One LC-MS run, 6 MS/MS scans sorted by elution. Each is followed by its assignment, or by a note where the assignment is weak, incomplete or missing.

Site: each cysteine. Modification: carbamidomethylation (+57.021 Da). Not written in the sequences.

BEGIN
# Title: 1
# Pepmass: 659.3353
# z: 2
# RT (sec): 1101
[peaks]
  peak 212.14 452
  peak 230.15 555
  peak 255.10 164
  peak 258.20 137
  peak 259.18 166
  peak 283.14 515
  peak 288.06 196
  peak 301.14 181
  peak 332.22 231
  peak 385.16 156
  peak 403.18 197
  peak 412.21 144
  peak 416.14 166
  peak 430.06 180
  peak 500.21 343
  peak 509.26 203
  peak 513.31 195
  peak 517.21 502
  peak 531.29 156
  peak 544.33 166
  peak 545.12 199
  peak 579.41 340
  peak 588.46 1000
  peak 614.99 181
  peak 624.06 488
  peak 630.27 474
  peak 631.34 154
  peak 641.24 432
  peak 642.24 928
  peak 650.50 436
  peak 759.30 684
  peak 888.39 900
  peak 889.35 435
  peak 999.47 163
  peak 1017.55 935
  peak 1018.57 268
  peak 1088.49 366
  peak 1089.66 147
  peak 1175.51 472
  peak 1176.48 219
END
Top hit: AASAEEELNAGKK
Match confidence: near certain
Modified residues: none | Molecular formula: C54H92N16O22 | Intensity explained: 74% | Backbone bonds with an ion: 10 of 12 | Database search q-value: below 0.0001 | Source protein: Ribosomal RNA small subunit methyltransferase G (rsmG, P25813) | Protein positions: 174-186 | Precursor neutral mass: 1316.656 Da | Stretches of unproven order: G11-K13
Identified fragments: y11++ at 588.46, y9+ at 1017.55, y8+ at 888.39, y7+ at 759.30, b3+ at 230.15, b4-H2O+ at 283.14, y5+ at 517.21, y12++ at 624.06, y6+ at 630.27, y11+ at 1175.51, p-H2O++ at 650.50, y8+ M+1 at 889.35, y10+ at 1088.49, y5-NH3+ or y9-H2O++ at 500.21, y9+ M+1 at 1018.57, y3+ at 332.22, y11+ M+1 at 1176.48, y9++ at 509.26, y4+ at 403.18, b4+ at 301.14, b5+ at 430.06, y9-H2O+ at 999.47, y4-H2O+ at 385.16, y6+ M+1 at 631.34, y10+ M+1 at 1089.66, b5-H2O+ at 412.21, y2-NH3+ at 258.20

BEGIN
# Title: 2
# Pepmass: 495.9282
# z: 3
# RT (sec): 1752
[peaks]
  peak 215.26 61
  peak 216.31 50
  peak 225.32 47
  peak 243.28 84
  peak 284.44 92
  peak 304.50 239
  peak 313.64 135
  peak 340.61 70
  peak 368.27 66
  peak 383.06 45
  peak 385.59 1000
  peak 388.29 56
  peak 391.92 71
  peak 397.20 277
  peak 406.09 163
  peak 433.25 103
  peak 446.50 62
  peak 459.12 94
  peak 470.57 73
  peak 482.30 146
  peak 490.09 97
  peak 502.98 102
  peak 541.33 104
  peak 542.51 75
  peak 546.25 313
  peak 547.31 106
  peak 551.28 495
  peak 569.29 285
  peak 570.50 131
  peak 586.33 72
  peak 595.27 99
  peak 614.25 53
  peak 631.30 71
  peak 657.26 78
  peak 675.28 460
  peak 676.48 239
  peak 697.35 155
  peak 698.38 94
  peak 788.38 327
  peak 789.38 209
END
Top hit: SSVHAIPYQDQLK
Match confidence: very likely
Modified residues: none | Molecular formula: C66H104N18O21 | Intensity explained: 10% | Backbone bonds with an ion: 4 of 12 | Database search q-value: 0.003 | Source protein: Uncharacterized protein YphF (yphF, P39911) | Protein positions: 27-39 | Precursor neutral mass: 1484.763 Da | Stretches of unproven order: S1-A5, P7-Y8, Q9-D10, Q11-K13
Identified fragments: b5+ at 482.30, y8++ at 502.98, b6+ at 595.27, p-H2O+++ at 490.09, y5+ at 631.30, y7++ at 446.50, y3+ at 388.29

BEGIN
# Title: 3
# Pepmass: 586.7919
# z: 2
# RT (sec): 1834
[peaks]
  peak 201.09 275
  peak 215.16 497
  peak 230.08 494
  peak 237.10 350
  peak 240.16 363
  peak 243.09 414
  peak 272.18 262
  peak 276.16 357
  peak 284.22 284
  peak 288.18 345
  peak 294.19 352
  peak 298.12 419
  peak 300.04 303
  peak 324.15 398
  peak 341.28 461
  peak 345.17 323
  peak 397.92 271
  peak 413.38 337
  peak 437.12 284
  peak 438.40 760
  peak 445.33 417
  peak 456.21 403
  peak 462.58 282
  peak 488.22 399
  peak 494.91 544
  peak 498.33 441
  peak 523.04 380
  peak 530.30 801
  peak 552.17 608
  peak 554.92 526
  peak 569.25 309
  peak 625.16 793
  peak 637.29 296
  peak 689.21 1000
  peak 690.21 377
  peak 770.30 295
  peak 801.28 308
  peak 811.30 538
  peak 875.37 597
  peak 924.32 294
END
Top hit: LALWHEEM[+15.9949]K
Match confidence: near certain
Modified residues: oxidation on M8 | Molecular formula: C53H81N13O15S | Intensity explained: 34% | Backbone bonds with an ion: 6 of 8 | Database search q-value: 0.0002 | Source protein: Adenylosuccinate lyase (purB, P12047) | Protein positions: 154-162 | Precursor neutral mass: 1171.569 Da | Stretches of unproven order: M8-K9
Identified fragments: y5+ at 689.21, y8++ at 530.30, y6++ at 438.40, y4+ at 552.17, y6+ at 875.37, y7++ at 494.91, b3+ at 298.12, y5+ M+1 at 690.21, y2+ at 294.19, y5++ at 345.17

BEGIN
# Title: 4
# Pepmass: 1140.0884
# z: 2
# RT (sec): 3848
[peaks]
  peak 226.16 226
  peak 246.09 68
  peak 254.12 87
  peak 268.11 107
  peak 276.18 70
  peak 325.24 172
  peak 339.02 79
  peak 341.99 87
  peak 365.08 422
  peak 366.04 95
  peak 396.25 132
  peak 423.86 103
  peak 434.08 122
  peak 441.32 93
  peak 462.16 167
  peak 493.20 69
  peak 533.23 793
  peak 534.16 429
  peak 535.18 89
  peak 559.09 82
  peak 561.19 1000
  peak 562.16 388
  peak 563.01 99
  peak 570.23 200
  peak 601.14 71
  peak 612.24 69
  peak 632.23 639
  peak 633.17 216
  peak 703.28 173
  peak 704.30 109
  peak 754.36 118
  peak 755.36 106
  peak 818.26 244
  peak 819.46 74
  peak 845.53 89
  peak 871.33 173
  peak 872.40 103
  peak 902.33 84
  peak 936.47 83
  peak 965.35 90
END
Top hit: [-17.0265]-QPVGPVAAITPWNFPNAM[+15.9949]ITR
Match confidence: very likely
Modified residues: cyclisation to pyroglutamate on the N-terminus and oxidation on M18 | Molecular formula: C105H159N27O28S | Intensity explained: 59% | Backbone bonds with an ion: 8 of 20 | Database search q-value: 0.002 | Source protein: Succinate-semialdehyde dehydrogenase [NADP(+)] (gabD, P94428) | Protein positions: 122-142 | Precursor neutral mass: 2278.162 Da | Stretches of unproven order: Q1-G4, I9-N13, P15-I19, T20-R21
Identified fragments: b6+ at 561.19, a6+ at 533.23, b7+ at 632.23, b4+ at 365.08, b6+ M+1 at 562.16, y7+ at 818.26, b7+ M+1 at 633.17, b8+ at 703.28, b5+ at 462.16, a5+ at 434.08, b4+ M+1 at 366.04, y8+ at 965.35, y7+ M+1 at 819.46, y2+ at 276.18

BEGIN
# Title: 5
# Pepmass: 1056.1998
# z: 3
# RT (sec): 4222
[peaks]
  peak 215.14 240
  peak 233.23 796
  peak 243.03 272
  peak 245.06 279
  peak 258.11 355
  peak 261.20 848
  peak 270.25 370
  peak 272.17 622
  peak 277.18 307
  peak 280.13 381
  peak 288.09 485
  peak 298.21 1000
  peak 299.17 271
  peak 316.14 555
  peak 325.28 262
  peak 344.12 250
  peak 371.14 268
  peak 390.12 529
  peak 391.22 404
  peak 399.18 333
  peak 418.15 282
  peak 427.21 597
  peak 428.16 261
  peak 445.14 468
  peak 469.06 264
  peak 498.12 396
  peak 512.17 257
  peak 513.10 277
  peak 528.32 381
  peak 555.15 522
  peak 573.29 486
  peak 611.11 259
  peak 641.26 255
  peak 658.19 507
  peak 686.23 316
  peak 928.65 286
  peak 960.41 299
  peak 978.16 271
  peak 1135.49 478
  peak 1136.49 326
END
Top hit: EWEAGIPDWEEIYSSTGRLPTALFSALK
Match confidence: toss-up
Precursor neutral mass: 3165.578 Da
Identified fragments: b2+ at 316.14, b5+ at 573.29, a2+ at 288.09, y20++ at 1135.49, b3+ at 445.14, b6+ at 686.23, y4+ at 418.15, y2-NH3+ at 243.03

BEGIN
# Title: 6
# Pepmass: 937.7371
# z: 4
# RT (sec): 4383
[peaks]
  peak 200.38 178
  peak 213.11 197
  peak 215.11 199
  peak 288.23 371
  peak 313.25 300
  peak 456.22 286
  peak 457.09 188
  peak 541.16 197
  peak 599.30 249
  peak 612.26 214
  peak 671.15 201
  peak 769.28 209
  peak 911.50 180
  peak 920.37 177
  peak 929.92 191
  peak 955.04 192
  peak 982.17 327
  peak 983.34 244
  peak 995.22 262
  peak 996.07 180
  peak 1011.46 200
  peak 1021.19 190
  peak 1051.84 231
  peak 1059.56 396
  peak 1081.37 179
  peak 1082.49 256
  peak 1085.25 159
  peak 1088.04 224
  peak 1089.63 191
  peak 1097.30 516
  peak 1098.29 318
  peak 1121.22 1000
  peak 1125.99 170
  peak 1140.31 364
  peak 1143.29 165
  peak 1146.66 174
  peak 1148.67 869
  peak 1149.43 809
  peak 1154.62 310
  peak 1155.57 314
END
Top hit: LAKPSDIADAVLFLVSGQAGHITMHNLCVDGGATLGV
Match confidence: very likely
Modified residues: only the fixed ones | Molecular formula: C164H267N45O51S2 | Intensity explained: 19% | Backbone bonds with an ion: 6 of 36 | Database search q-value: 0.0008 | Source protein: 2,3-dihydro-2,3-dihydroxybenzoate dehydrogenase (dhbA, P39071) | Protein positions: 225-261 | Precursor neutral mass: 3746.919 Da | Stretches of unproven order: L1-K3, P4-D6, I7-D9, A10-V11, L12-T23, M24-T34, L35-V37
Identified fragments: y3+ at 288.23, b34+++ at 1154.62, b3+ at 313.25, b9++ at 456.22, b6+ at 612.26, b23+++ at 769.28, b11++ at 541.16, b9+ at 911.50, b11+ at 1081.37

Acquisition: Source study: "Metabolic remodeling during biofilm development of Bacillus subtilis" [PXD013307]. The sample was prepared from Bacillus subtilis subsp. subtilis NCIB 3610 = ATCC 6051 = DSM 10. Experimental condition: strain: NCIB 3610; material: pellicle biofilm cells; time: 32 h. Peptides were generated by digestion with trypsin. Fragmentation = HCD. Fragment m/z values are accurate only to about 0.5.